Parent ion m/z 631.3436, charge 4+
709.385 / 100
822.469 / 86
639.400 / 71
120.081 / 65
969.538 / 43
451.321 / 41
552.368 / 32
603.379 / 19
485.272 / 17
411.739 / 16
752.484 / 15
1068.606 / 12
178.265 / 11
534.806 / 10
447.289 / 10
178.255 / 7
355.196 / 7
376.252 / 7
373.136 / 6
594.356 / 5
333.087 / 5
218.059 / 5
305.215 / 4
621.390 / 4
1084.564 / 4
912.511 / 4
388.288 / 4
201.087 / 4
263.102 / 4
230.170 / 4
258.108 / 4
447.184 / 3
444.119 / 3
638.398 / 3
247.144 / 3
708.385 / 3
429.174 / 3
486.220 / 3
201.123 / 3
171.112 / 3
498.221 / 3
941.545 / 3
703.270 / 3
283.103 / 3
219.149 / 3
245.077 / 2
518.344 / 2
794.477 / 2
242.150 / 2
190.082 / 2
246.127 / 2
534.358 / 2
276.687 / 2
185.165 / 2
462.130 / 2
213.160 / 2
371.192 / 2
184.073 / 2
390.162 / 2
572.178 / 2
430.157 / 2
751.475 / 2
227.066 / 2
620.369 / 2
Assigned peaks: 120.081 is imm F; 171.112 is LG internal; 185.165 is VL-28 internal; 201.087 is AE internal; 201.123 is IS internal; 213.160 is VL internal; 218.059 is GC(cam) internal; 219.149 is FV-28 internal; 227.066 is ED-18 internal; 242.150 is LGA internal; 245.077 is ED internal; 247.144 is FV internal; 258.108 is GAE internal; 263.102 is FD internal; 276.687 is y(2)^2; 305.215 is intact tag; 333.087 is DGC(cam) internal; 371.192 is LGAE internal; 373.136 is GAED internal; 376.252 is b(1); 447.289 is b(2); 451.321 is y(1); 462.130 is EDGC(cam) internal; 485.272 is y(6)^2; 534.358 is y(2)-18; 552.368 is y(2); 594.356 is b(3); 621.390 is y(3)-18; 639.400 is y(3); 709.385 is b(4); 752.484 is y(4); 794.477 is a(5); 822.469 is b(5); 912.511 is y(5); 941.545 is a(6); 969.538 is b(6); 1068.606 is b(7); 1084.564 is y(7)
Ranked matches:
  (tmtpro)-AAFDIFVLGAEDGC(cam)ISTK(tmtpro): very high, 99%
Calculated mass: 2521.3384 Da
Mass error: +2.7 ppm
Protein: Troponin C, slow skeletal and cardiac muscles (Tnnc1, P19123)
Observed mass: 2521.345 Da
Residues whose order the peaks leave open: L8-E11

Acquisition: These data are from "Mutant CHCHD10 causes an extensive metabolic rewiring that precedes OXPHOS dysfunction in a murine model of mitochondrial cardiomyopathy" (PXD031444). organism=Mus musculus. Recorded for this sample: material: heart. Proteins were subjected to digestion with trypsin. Fragmentation was carried out by HCD, with Orbitrap Fusion Lumos as the instrument.